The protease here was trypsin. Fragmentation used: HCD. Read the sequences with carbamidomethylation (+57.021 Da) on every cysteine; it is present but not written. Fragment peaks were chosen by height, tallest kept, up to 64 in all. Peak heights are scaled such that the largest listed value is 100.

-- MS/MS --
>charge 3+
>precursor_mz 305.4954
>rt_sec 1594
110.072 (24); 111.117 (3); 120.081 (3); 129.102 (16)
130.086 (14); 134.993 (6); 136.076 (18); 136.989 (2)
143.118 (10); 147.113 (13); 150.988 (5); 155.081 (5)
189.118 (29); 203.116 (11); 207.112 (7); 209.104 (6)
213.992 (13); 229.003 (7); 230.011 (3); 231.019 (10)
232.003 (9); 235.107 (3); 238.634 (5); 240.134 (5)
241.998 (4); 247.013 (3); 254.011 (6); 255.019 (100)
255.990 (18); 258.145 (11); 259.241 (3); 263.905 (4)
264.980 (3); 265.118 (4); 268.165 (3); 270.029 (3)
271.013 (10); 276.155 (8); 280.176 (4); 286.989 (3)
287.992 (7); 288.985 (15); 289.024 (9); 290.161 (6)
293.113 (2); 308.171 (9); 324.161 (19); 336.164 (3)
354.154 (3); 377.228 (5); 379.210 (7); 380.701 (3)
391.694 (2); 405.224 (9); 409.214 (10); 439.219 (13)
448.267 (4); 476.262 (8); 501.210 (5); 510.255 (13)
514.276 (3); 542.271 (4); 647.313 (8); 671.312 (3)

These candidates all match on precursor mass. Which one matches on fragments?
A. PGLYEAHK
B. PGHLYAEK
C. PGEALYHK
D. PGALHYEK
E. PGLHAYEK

Candidate E, PGLHAYEK.

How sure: very high
Peak identities:
110.07 immonium H
324.16 y5++
136.08 immonium Y
129.10 y1-H2O
130.09 y1-NH3
439.22 y3
510.26 y4
147.11 y1
258.15 y2-H2O
203.12 b4++
409.21 y7++
405.22 b4
308.17 internal-GLH
276.16 y2
647.31 y5
476.26 b5
379.21 internal-GLHA
238.63 b5++
377.23 a4
155.08 b2
501.21 internal-HAYE
448.27 a5
268.17 b3
380.70 y6++